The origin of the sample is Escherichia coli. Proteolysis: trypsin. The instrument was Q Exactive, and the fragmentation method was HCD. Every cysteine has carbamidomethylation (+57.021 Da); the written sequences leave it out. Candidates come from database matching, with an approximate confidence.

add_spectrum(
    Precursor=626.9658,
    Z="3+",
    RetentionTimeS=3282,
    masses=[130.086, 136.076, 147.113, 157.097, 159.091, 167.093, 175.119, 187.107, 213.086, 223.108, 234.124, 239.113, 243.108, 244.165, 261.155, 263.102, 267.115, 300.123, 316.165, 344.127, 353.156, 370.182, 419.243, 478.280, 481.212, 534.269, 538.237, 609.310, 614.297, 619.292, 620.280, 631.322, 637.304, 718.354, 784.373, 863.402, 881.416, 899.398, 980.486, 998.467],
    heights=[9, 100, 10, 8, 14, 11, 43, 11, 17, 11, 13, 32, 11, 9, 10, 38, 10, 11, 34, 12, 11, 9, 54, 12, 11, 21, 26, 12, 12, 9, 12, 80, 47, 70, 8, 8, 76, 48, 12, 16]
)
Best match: THNQGVFDVYSPDMLR
Assignment confidence: 99%
Competing matches: -
Modified residues: none | Elemental formula: C82H123N23O26S | Share of listed intensity explained: 86% | Backbone bonds with an ion: 13 of 15 | Protein: PFL-like enzyme TdcE (tdcE, P42632) | Residues: 148-163 | Species: Escherichia coli
Fragment ions: 175.119 (y1), 419.243 (y3), 534.269 (y4), 631.322 (y5), 316.165 (y5++), 718.354 (y6), 881.416 (y7), 980.486 (y8), 239.113 (b2), 353.156 (b3), 481.212 (b4), 538.237 (b5), 637.304 (b6), 784.373 (b7), 899.398 (b8), 998.467 (b9), 614.297 (y5-NH3), 863.402 (y7-H2O), 619.292 (b6-H2O), 620.280 (b6-NH3), 609.310 (a6), 157.097 (internal GV), 213.086 (internal PD), 243.108 (internal NQ), 263.102 (internal FD), 344.127 (internal PDM), 136.076 (imm Y)